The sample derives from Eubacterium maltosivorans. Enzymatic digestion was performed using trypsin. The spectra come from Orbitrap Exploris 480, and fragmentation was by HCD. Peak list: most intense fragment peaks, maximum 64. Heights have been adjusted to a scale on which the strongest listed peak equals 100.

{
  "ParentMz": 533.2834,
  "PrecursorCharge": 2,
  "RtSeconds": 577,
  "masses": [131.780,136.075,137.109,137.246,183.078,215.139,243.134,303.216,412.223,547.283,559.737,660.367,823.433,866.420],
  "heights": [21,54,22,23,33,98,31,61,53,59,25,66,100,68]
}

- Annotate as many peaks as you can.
  303.216 -> y2 | 547.283 -> y4 | 660.367 -> y5 | 823.433 -> y6 | 412.223 -> y6++ | 243.134 -> b2 | 215.139 -> a2 | 136.075 -> imm(Y)

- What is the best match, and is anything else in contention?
  EIYIEDKR
Confidence: very high